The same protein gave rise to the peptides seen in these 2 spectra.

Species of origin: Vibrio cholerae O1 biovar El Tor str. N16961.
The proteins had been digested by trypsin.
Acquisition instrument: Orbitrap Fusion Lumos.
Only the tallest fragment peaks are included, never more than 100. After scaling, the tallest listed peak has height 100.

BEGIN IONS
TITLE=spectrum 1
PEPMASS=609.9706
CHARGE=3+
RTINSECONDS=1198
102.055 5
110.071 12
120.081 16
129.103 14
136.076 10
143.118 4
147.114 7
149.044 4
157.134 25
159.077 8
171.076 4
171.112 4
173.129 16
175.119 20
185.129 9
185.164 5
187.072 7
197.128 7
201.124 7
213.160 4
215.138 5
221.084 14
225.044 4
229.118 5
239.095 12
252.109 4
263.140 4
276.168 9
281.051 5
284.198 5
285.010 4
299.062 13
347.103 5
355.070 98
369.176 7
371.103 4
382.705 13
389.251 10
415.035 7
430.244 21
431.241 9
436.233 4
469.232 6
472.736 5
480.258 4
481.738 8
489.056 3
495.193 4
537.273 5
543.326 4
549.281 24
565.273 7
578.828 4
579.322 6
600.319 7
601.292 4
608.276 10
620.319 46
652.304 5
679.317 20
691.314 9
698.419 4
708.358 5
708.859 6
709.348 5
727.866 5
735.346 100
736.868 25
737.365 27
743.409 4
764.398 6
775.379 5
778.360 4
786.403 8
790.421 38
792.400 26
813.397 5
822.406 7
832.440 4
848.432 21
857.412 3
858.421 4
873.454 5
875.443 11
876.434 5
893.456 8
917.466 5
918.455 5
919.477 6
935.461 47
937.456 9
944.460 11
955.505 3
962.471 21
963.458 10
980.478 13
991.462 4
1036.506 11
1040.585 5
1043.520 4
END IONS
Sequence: ALGGHENLTSIDAC[Carbamidomethyl]ITR (high)
Fragment ions:
- imm E, 102.055
- imm H, 110.071
- int. LG-28, 143.118
- a2, 157.134
- int. DA-28, 159.077
- int. LG, 171.112
- int. SI-28, 173.129
- y1, 175.119
- b2, 185.129
- int. DA, 187.072
- int. LT-18, 197.128
- int. SI, 201.124
- int. LT, 215.138
- int. ID, 229.118
- int. GGH, 252.109
- y2, 276.168
- int. DAC[Carbamidomethyl], 347.103
- y3, 389.251
- b5, 436.233
- b10-18(2+), 481.738
- y4, 549.281
- b6, 565.273
- y5, 620.319
- b7, 679.317
- y6, 735.346
- b8-17, 775.379
- b8, 792.400
- y15-18(2+), 813.397
- y7, 848.432
- b9-18, 875.443
- b9, 893.456
- y8, 935.461
- b10-18, 962.471
- b10-17, 963.458
- b10, 980.478
- y9, 1036.506

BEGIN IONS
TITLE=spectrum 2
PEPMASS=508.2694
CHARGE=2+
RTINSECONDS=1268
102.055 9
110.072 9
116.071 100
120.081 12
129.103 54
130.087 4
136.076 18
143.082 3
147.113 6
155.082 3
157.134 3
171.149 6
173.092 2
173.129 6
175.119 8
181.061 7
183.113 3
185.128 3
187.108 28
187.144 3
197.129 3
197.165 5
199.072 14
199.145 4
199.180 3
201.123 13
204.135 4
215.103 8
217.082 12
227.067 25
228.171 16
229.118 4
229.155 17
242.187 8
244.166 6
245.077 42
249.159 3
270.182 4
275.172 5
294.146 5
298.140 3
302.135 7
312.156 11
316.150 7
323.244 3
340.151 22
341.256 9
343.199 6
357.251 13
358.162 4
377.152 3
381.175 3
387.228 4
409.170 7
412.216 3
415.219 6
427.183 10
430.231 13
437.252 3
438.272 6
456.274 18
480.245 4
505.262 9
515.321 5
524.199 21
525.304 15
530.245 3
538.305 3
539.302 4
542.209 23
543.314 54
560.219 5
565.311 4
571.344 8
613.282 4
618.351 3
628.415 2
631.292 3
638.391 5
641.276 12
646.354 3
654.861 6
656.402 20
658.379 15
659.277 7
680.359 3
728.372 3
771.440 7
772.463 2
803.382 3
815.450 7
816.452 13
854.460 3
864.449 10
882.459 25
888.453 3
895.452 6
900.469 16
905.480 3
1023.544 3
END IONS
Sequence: EDLSDVKLP (high)
Fragment ions:
- a1, 102.055
- y1, 116.071
- a2, 217.082
- b2-18, 227.067
- y2, 229.155
- b2, 245.077
- int. DLS-18, 298.140
- int. SDV, 302.135
- int. DLS, 316.150
- b3-18, 340.151
- int. VKL, 341.256
- int. DVK, 343.199
- y3, 357.251
- b3, 358.162
- int. LSDV, 415.219
- b4-18, 427.183
- int. SDVK, 430.231
- b5-18, 542.209
- b5, 560.219
- y5, 571.344
- b6-18, 641.276
- y6, 658.379
- b8-18, 882.459
- b8, 900.469

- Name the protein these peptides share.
  PTS system, N-acetylglucosamine-specific IIABC component (VC_0995, Q9KTA8).

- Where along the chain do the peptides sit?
  ALGGHENLTSIDACITR (445-461), EDLSDVKLP (515-523).

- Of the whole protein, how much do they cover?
  26 of the 523 residues, or 5%.